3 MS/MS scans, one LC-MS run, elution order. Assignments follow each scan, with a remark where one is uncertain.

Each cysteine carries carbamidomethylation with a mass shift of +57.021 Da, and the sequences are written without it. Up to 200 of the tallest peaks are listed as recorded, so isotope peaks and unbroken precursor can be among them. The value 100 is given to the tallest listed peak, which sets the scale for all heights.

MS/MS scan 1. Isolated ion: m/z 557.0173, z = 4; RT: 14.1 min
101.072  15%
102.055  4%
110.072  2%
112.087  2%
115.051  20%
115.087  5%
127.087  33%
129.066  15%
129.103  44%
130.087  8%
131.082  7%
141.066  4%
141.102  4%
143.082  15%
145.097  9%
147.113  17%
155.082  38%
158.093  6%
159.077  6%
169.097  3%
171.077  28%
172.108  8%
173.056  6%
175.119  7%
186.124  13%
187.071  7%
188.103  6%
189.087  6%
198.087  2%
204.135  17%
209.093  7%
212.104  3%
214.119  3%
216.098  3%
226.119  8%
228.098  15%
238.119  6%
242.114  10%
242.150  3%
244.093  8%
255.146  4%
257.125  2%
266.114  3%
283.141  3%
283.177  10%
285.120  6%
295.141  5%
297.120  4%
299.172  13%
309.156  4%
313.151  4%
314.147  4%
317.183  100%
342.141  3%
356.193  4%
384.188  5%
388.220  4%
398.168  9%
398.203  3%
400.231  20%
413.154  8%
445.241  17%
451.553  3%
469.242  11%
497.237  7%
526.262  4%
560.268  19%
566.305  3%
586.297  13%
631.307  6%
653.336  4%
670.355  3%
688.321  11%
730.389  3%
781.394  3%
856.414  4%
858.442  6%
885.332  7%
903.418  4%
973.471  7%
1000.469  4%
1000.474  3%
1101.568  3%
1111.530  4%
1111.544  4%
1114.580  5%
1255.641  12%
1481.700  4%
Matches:
- GGP[+15.9949]GGP[+15.9949]GVKGDKGEPGSAGADGAP[+15.9949]GK | favoured
- GGP[+15.9949]GGPGVKGDKGEP[+15.9949]GSAGADGAP[+15.9949]GK | outside chance
Localization is not certain.
Assigned peaks, assuming the first: 147.113 (y1), 204.135 (y2), 317.183 (y3), 388.220 (y4), 445.241 (y5), 560.268 (y6), 631.307 (y7), 688.321 (y8), 903.418 (y11), 1000.469 (y12), 115.051 (b2), 228.098 (b3), 285.120 (b4), 342.141 (b5), 129.103 (y1-H2O), 130.087 (y1-NH3), 186.124 (y2-H2O), 299.172 (y3-H2O), 257.125 (a4), 314.147 (a5), 198.087 (internal GSA-H2O), 216.098 (internal GSA), 242.114 (internal PGS), 244.093 (internal GAD), 313.151 (internal PGSA), 398.168 (internal P[+15.9949]GGP[+15.9949]G), 497.237 (internal P[+15.9949]GGP[+15.9949]GV), 102.055 (E immonium)

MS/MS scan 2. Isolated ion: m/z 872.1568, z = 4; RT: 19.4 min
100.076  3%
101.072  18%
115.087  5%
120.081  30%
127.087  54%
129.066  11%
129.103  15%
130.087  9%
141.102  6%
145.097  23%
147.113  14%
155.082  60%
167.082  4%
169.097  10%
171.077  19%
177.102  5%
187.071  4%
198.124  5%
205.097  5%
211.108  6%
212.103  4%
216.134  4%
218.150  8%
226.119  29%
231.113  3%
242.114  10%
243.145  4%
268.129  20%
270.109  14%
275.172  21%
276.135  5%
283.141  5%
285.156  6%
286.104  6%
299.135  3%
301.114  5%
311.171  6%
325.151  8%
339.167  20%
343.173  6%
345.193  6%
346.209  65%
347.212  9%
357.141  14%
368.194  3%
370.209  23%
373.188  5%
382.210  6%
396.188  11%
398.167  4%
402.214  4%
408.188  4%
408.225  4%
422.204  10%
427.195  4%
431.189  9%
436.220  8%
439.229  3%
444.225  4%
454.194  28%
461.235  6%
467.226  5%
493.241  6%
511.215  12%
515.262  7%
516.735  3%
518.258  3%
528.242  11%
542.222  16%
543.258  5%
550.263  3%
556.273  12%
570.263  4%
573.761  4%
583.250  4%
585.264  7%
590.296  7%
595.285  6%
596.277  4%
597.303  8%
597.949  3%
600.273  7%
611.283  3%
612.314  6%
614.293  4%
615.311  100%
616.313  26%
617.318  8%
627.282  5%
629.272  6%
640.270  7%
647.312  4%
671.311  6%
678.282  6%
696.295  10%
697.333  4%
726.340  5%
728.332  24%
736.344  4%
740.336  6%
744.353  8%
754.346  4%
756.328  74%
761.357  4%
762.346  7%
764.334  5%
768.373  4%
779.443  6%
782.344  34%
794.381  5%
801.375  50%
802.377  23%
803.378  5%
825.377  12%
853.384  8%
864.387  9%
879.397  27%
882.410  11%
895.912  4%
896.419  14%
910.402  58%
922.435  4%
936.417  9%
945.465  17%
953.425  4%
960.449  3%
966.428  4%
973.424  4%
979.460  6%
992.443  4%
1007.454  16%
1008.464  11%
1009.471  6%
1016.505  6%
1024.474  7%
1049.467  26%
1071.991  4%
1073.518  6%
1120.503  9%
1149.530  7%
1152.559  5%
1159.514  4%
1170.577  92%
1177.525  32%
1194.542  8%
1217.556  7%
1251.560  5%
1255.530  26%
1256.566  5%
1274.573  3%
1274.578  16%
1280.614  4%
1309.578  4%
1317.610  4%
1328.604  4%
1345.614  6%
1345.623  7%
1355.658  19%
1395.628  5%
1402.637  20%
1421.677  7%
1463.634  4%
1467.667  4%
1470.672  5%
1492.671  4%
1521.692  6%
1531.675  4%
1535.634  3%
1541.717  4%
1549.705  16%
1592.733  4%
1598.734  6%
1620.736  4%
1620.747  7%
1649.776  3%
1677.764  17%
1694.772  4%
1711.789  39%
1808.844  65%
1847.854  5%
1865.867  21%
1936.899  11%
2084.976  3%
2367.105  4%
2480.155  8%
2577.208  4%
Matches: no reliable match

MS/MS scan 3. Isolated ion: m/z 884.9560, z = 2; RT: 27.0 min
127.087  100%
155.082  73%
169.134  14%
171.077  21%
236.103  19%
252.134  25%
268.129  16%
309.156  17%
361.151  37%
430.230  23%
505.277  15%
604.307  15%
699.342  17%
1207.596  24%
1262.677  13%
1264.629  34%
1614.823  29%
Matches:
- GPPGPVGPP[+15.9949]GLAGPPGESGR | outside chance
Assigned peaks: 699.342 (y7), 1207.596 (y13), 604.307 (y13++), 1264.629 (y14), 1614.823 (y18), 155.082 (b2), 252.134 (b3), 309.156 (b4), 505.277 (b6), 127.087 (a2), 171.077 (internal P[+15.9949]G), 268.129 (internal GPP[+15.9949])

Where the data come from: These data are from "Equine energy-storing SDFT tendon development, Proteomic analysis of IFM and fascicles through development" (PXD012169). Taxon: Equus caballus. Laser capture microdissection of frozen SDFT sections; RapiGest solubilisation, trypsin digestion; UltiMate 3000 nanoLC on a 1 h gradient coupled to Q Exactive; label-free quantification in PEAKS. Conditions of this sample: material: superficial digital flexor tendon fascicles; time: 1-2 years. Digested with trypsin. Mass spectrometer: Q Exactive.